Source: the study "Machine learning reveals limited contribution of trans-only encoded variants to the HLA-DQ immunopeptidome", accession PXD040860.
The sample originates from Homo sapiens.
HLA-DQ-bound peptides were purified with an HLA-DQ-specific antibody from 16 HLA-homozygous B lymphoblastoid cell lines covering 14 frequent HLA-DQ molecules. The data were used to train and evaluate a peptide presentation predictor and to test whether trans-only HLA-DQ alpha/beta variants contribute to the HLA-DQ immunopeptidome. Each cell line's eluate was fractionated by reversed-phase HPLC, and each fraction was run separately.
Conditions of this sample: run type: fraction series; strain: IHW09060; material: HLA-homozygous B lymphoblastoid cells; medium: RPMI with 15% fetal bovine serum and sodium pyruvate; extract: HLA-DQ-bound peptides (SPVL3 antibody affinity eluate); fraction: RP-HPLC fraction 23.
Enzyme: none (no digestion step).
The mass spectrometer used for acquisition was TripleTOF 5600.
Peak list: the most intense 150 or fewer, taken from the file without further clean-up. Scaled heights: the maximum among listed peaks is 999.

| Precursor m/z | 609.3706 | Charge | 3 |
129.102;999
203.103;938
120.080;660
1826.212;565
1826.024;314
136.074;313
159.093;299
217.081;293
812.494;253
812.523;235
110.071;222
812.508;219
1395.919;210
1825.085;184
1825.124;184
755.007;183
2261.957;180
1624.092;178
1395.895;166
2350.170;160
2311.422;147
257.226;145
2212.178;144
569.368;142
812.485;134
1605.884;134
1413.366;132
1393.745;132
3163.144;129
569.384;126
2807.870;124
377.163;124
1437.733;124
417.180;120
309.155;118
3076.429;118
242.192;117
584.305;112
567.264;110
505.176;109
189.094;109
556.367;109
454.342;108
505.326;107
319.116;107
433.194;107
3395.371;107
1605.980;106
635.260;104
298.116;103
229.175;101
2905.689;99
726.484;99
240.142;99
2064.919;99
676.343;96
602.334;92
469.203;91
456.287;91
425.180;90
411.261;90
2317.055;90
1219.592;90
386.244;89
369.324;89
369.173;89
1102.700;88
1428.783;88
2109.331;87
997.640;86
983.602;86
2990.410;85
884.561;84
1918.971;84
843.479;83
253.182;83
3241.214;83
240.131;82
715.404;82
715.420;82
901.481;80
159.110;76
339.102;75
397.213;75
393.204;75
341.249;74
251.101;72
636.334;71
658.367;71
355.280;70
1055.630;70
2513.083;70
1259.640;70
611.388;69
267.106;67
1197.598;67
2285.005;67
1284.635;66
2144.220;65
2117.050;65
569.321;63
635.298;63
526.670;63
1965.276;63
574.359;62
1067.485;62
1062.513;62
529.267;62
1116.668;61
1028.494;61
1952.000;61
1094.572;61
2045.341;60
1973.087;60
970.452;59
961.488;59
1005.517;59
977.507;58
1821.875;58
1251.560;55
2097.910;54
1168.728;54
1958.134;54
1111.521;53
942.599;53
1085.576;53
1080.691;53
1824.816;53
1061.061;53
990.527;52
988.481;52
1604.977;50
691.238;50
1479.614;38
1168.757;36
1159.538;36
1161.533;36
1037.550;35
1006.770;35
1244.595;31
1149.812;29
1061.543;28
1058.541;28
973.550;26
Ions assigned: y2 = 203.103, b2 = 217.081, b14²⁺ = 812.508, b13²⁺ = 755.007, b12 = 1395.895, b5-H2O = 584.305, a2 = 189.094, y10²⁺ = 556.367, internal IKVI = 454.342, b14-H2O = 1605.980, b5 = 602.334, internal KVLD = 456.287, y7²⁺ = 386.244, y9 = 983.602, y8 = 884.561, b7 = 843.479, b6 = 715.404, y6 = 658.367, b9 = 1055.630, b10 = 1168.728, b8 = 942.599
Matches:
* SEEKKIKVILKVLDPS (secure, 99%)
Modified residues: none
Elemental formula: C83H148N20O25
Monoisotopic mass: 1825.0925 Da
Precursor error: -1.4 ppm
Backbone bonds with an ion: 10 of 15
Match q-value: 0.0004
Protein match: Tyrosine-protein kinase JAK1 (JAK1, P23458)
Protein's organism: Homo sapiens
Precursor neutral mass: 1825.090 Da
Order taken from the database: S1-E2, E3-K5, K11-V12, P15-S16